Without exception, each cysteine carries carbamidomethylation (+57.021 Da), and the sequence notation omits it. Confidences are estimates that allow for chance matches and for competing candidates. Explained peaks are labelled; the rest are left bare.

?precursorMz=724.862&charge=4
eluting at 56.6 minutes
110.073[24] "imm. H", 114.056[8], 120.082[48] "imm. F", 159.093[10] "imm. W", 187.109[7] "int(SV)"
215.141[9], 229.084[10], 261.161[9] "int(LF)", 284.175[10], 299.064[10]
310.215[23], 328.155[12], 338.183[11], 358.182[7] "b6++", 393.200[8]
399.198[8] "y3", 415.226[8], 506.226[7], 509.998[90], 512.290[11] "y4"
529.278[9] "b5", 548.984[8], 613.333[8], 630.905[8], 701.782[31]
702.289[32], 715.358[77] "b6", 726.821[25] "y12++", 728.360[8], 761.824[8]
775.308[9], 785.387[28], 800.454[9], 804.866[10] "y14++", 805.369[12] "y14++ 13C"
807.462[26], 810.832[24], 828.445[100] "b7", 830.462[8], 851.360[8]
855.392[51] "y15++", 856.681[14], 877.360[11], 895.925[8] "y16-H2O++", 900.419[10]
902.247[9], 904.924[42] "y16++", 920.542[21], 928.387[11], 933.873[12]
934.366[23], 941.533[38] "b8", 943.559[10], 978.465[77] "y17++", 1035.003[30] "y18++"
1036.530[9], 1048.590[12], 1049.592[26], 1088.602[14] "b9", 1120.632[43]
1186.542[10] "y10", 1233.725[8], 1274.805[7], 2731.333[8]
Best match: RSVEGWILFVTGVHEEATEEDIHDK
Certainty: fairly high
Calculated monoisotopic mass: 2895.4039 Da
Intensity explained: 49%
Backbone bonds with an ion: 11 of 24
Species: Homo sapiens
Order not shown by the fragments: R1-G5, G12-V13, H14-E15, E16-D21, H23-K25

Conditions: The sample was sourced from Homo sapiens. The peptide ions were fragmented by HCD.